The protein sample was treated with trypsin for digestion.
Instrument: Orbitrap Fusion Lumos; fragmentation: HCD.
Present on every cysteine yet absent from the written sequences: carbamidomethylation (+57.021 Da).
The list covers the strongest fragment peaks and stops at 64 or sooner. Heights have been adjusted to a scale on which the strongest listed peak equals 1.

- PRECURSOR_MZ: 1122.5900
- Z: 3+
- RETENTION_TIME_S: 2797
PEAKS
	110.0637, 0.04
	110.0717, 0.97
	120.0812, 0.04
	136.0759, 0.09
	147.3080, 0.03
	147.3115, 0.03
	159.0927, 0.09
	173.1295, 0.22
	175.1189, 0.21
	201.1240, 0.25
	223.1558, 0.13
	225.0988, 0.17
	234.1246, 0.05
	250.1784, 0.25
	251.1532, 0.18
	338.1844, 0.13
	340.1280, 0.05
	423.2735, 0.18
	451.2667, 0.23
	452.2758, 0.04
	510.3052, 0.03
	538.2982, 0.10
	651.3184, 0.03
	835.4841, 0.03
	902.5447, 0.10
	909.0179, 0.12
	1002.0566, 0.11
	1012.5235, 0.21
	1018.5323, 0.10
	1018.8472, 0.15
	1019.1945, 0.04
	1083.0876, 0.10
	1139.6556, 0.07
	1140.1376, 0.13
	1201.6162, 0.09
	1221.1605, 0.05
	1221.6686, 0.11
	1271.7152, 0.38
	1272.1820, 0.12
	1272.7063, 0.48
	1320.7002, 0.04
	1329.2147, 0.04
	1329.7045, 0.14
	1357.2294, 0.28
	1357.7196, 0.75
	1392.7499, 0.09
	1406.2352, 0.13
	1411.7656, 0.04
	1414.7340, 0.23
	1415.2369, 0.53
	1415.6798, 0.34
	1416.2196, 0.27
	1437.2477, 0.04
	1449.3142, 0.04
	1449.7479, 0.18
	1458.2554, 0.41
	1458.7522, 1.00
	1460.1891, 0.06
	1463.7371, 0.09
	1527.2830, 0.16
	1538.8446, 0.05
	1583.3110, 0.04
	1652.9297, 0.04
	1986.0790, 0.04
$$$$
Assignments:
* 110.0717 = imm H
* 120.0812 = imm F
* 136.0759 = imm Y
* 159.0927 = imm W
* 173.1295 = a2
* 175.1189 = y1
* 201.1240 = b2
* 223.1558 = internal-LH-CO
* 225.0988 = internal-HS
* 251.1532 = internal-LH
* 338.1844 = y2
* 423.2735 = a4
* 451.2667 = b4
* 510.3052 = a5
* 538.2982 = b5
* 835.4841 = y14^2
* 902.5447 = y7
* 909.0179 = y15^2
* 1002.0566 = y16^2
* 1140.1376 = y18^2
* 1221.6686 = y19^2
* 1272.1820 = y20^2
* 1272.7063 = y11
* 1320.7002 = y21-NH3^2
* 1329.2147 = y21^2
* 1357.7196 = y22^2
* 1406.2352 = y23-NH3^2
* 1411.7656 = y12-NH3
* 1414.7340 = y23^2
* 1415.2369 = y23^2 isotope
* 1449.7479 = b25-NH3^2
* 1458.2554 = b25^2
* 1458.7522 = b25^2 isotope
* 1538.8446 = y13-H2O
* 1583.3110 = y26^2
* 1652.9297 = y14-NH3
* 1986.0790 = y16-NH3
Shortlist:
1. SLLHSNGNTYLYWFLQRPGQ[Deamidated]SPQLLIYR (0.60)
2. SLLHSNGNTYLYWFLQ[Deamidated]RPGQSPQLLIYR (0.30)
3. SLLHSNGNTYLYWFLQRPGQSPQ[Deamidated]LLIYR (0.05)
These differ only in where the modification sits.
Observed mass: 3364.748 Da